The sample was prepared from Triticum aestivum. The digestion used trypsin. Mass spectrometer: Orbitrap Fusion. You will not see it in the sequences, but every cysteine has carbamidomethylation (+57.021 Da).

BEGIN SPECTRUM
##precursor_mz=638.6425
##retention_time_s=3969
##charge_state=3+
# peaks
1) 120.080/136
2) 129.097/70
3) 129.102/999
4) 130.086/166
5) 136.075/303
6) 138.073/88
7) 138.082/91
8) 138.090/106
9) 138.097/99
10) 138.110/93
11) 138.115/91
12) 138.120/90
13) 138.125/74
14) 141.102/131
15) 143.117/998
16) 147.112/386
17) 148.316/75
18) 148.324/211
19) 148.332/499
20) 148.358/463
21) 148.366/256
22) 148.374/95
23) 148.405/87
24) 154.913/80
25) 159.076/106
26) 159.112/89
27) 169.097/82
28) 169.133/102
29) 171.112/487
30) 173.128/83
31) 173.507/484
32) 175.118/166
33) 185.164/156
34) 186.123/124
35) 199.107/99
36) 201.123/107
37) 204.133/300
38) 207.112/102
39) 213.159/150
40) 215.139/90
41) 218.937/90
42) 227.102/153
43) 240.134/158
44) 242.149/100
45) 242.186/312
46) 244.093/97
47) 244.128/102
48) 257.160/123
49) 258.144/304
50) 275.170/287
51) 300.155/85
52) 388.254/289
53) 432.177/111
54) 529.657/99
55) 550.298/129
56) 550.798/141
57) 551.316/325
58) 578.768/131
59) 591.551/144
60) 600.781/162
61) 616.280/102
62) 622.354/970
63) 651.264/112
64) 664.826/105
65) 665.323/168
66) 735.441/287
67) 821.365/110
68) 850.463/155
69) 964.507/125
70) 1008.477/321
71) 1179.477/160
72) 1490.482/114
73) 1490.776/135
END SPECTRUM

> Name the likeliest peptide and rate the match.
VAEKDYDENDLAYLQK
How sure: 0.99

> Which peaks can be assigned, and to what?
129.102 y1-18, 130.086 y1-17, 136.075 imm(Y), 138.090 y2^2, 143.117 a2, 147.112 y1, 171.112 b2, 257.160 y2-18, 258.144 y2-17, 275.170 y2, 300.155 b3, 388.254 y3, 551.316 y4, 622.354 y5, 735.441 y6, 821.365 b7, 850.463 y7, 964.507 y8, 1179.477 b10